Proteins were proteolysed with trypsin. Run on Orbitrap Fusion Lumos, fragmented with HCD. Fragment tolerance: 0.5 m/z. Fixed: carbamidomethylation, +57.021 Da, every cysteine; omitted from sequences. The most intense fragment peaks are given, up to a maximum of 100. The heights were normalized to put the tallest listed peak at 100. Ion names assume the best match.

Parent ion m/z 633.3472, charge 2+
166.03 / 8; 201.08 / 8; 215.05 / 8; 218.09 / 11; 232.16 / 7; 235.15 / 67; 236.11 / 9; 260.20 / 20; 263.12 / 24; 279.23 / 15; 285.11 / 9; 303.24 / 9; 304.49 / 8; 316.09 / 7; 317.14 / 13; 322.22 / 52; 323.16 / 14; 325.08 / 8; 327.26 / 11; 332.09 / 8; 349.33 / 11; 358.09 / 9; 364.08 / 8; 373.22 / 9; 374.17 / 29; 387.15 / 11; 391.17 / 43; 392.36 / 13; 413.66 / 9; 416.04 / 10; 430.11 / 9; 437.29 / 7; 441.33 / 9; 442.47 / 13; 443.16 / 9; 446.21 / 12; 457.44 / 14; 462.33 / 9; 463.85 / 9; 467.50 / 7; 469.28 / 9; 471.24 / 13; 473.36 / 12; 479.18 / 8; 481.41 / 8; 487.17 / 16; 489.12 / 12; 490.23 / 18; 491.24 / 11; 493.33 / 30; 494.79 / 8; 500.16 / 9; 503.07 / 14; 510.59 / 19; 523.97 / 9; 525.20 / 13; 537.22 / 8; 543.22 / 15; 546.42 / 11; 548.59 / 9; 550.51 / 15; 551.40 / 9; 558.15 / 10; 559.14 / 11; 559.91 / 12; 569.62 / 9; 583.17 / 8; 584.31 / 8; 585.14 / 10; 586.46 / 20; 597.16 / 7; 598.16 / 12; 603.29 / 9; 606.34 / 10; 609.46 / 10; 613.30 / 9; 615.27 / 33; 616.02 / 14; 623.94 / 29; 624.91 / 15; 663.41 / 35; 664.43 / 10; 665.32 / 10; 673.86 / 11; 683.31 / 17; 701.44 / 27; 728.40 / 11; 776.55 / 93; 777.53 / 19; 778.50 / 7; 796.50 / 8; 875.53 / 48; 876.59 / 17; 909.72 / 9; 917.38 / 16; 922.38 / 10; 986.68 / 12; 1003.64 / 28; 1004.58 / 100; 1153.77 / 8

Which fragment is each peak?
m/z 322.22: y2 +FR
m/z 437.29: y3 +D
m/z 663.41: y5 +LL
m/z 776.55: y6 +I
m/z 875.53: y7 +V
m/z 1003.64: y8 +Q
m/z 263.12: b2 +DF
m/z 391.17: b3 +Q
m/z 490.23: b4 +V
m/z 603.29: b5 +I
m/z 493.33: y8-H2O++
m/z 373.22: b3-H2O
m/z 374.17: b3-NH3
m/z 235.15: a2
m/z 392.36: b3 isotope
m/z 664.43: y5 isotope
m/z 777.53: y6 isotope
m/z 876.59: y7 isotope

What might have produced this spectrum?
DFQVILLDFR
Est. probability: 0.99

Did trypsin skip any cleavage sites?
No missed cleavages.

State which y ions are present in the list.
y2, y3, y5, y6, y7 and y8.

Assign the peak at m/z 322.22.
The ion observed at m/z 322.22 is y2. It represents the last 2 residues (FR), charge 1+.

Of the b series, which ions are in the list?
b2, b3, b4 and b5.